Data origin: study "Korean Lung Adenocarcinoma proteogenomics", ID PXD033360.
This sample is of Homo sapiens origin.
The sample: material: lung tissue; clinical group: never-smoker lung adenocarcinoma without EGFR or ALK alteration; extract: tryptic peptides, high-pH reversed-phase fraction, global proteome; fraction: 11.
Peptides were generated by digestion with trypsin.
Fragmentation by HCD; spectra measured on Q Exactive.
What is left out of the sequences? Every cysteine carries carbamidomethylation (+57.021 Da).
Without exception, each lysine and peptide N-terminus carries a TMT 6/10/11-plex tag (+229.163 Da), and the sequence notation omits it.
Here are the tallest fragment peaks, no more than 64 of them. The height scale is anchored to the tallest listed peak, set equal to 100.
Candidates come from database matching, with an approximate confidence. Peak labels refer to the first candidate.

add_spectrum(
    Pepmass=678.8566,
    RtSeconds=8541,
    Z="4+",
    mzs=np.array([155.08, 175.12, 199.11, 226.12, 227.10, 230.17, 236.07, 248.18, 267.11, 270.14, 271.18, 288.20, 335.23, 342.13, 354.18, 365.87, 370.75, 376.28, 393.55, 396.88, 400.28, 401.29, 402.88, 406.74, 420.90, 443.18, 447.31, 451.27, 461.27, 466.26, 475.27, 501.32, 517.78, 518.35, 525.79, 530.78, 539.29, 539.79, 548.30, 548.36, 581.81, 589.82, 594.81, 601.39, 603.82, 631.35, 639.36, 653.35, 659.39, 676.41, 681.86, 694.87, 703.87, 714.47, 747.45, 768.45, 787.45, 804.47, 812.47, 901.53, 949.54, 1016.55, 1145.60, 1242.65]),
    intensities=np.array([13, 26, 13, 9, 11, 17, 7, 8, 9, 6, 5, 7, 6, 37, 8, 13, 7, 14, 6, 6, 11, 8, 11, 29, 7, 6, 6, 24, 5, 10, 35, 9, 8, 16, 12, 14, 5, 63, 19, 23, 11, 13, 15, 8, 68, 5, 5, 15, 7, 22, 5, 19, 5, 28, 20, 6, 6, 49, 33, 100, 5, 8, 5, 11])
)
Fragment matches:
175.12	y1
226.12	internal PGA
230.17	whole tag
271.18	y2-NH3
288.20	y2
342.13	internal PED
354.18	internal PGAQ
400.28	b2
401.29	y3
443.18	internal TPED
451.27	y8(2+)
501.32	b3
548.36	y4
659.39	y5-NH3
676.41	y5
747.45	y6
787.45	y7-NH3
804.47	y7
812.47	b6-CH4SO
901.53	y8
949.54	b7-CH4SO
1016.55	y9
1145.60	y10
1242.65	y11
Peptide candidates: {"GLTM[Oxidation]LDHEQVTPEDPGAQFLIR": "90%"}
Modified residues: oxidation on M4 | Formula: C116[13C]4H191N30[15N]O38S | Monoisotopic mass: 2711.3792 Da | Error: +6.7 ppm | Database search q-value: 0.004 | Taxon: Homo sapiens